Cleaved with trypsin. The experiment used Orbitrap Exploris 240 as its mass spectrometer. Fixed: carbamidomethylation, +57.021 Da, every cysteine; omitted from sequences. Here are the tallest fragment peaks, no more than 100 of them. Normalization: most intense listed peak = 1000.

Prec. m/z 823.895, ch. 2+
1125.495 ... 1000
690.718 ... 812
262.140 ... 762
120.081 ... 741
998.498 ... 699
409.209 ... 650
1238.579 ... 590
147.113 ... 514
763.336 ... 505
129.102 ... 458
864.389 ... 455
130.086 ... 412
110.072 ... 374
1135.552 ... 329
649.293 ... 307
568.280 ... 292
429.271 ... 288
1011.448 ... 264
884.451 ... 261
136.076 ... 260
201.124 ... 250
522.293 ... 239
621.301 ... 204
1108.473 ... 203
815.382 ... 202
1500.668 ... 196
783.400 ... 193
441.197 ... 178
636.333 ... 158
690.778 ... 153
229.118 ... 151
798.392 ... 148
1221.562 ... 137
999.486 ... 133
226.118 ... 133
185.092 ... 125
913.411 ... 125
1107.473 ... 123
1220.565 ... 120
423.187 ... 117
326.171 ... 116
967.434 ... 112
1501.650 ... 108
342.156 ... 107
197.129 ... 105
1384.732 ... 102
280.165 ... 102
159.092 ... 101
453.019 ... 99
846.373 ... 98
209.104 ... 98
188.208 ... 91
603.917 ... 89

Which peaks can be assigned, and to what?
147.113 y1; 262.140 y2; 409.209 y3; 522.293 y4; 636.333 y5; 783.400 y6; 884.451 y7; 998.498 y8; 1135.552 y9; 568.280 y9²⁺; 326.171 b3; 441.197 b4; 649.293 b6; 763.336 b7; 864.389 b8; 1011.448 b9; 1125.495 b10; 1238.579 b11; 1500.668 b13; 129.102 y1-H2O; 130.086 y1-NH3; 423.187 b4-H2O; 846.373 b8-H2O; 1108.473 b10-NH3; 1220.565 b11-H2O; 1221.562 b11-NH3; 197.129 a2; 621.301 a6; 815.382 parent-NH3²⁺; 209.104 internal AH; 110.072 imm. H; 120.081 imm. F

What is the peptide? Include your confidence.
[-17.0265]-QLTDAHNTFNLFDK [99%]

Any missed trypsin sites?
There are none.

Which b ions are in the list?
b3, b4, b6, b7, b8, b9, b10, b11 and b13.

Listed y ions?
y1, y2, y3, y4, y5, y6, y7, y8 and y9.